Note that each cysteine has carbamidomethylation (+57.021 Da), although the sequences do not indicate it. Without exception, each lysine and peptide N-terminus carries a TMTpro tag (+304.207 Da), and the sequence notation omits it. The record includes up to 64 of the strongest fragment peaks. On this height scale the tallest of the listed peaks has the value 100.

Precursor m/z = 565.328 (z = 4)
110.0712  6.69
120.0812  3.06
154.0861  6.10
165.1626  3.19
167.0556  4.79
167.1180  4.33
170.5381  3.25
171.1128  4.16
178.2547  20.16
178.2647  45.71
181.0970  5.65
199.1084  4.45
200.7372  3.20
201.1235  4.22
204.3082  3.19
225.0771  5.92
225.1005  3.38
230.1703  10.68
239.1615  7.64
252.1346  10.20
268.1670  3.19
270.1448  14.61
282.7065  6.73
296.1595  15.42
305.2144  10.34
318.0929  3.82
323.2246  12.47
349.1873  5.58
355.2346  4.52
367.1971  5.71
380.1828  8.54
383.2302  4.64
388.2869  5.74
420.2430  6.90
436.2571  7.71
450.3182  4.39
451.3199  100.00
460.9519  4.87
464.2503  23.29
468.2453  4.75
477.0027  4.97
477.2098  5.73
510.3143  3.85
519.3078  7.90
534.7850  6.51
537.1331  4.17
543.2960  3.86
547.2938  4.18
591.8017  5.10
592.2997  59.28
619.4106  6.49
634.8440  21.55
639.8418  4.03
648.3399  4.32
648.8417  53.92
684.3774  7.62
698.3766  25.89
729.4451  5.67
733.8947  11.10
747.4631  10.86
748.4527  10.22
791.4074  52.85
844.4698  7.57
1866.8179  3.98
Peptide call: DVPIDHSDLVADLLK
P(correct): 0.99
Modifications: only the fixed ones
Theoretical neutral mass: 2257.2815 Da
Intensity explained: 50%
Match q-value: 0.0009
Assigned peaks:
110.0712  6.69 immonium H
120.0812  3.06 none
154.0861  6.10 none
165.1626  3.19 none
167.0556  4.79 none
167.1180  4.33 none
170.5381  3.25 none
171.1128  4.16 internal VA
178.2547  20.16 none
178.2647  45.71 none
181.0970  5.65 none
199.1084  4.45 none
200.7372  3.20 none
201.1235  4.22 none
204.3082  3.19 none
225.0771  5.92 none
225.1005  3.38 internal HS
230.1703  10.68 none
239.1615  7.64 none
252.1346  10.20 none
268.1670  3.19 none
270.1448  14.61 none
282.7065  6.73 y2 2+
296.1595  15.42 none
305.2144  10.34 tag ion
318.0929  3.82 none
323.2246  12.47 none
349.1873  5.58 none
355.2346  4.52 none
367.1971  5.71 none
380.1828  8.54 none
383.2302  4.64 none
388.2869  5.74 none
420.2430  6.90 b1
436.2571  7.71 none
450.3182  4.39 none
451.3199  100.00 y1
460.9519  4.87 none
464.2503  23.29 none
468.2453  4.75 none
477.0027  4.97 none
477.2098  5.73 none
510.3143  3.85 none
519.3078  7.90 b2
534.7850  6.51 b7 2+
537.1331  4.17 none
543.2960  3.86 none
547.2938  4.18 none
591.8017  5.10 none
592.2997  59.28 b8 2+
619.4106  6.49 none
634.8440  21.55 none
639.8418  4.03 b9-H2O 2+
648.3399  4.32 none
648.8417  53.92 b9 2+
684.3774  7.62 none
698.3766  25.89 b10 2+
729.4451  5.67 b4
733.8947  11.10 b11 2+
747.4631  10.86 none
748.4527  10.22 none
791.4074  52.85 b12 2+
844.4698  7.57 b5
1866.8179  3.98 none

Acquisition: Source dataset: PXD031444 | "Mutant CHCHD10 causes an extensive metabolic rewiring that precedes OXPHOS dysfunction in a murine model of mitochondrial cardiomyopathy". Sample from Mus musculus. The sample: material: heart. Proteins were subjected to digestion with trypsin. Instrument: Orbitrap Fusion Lumos, HCD.